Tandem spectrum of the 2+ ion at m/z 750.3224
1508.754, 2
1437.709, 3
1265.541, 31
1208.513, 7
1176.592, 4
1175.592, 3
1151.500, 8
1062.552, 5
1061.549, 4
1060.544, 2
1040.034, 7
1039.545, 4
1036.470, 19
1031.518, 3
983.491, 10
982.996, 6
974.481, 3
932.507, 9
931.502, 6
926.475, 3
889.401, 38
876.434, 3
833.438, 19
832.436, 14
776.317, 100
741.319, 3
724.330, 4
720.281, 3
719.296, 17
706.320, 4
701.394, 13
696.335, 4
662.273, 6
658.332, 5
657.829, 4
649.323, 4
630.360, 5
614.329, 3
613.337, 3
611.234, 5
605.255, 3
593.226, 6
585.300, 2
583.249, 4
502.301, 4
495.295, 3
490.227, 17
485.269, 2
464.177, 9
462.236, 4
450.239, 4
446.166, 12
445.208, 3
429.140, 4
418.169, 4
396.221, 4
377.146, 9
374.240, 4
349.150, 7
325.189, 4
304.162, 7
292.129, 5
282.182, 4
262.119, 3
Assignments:
776.317: y8
889.401: y9
1265.541: y13
1036.470: y10
719.296: y7
490.227: y4
446.166: b5-H2O
377.146: internal FGGD
464.177: b5
1151.500: y11
304.162: y2
1208.513: y12
349.150: b4
662.273: y6
292.129: b3
724.330: b7
706.320: b7-H2O
696.335: a7
445.208: y9²⁺
741.319: p-H2O²⁺
262.119: internal FGG
605.255: y5
Proposed peptides:
- SFGGDFLGGGDGEER | 0.99
Elemental formula: C63H90N18O25; Share of listed intensity explained: 61%; Cleavages seen: 11 of 14; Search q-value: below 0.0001; Protein's organism: Myxococcus xanthus; Observed mass: 1498.630 Da

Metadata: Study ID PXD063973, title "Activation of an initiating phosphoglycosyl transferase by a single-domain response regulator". The sample was taken from Myxococcus xanthus DK 1622. Sample conditions: strain: DK1622 background; material: cells. Digestion enzyme: trypsin. Acquired on Orbitrap Exploris 480 with HCD.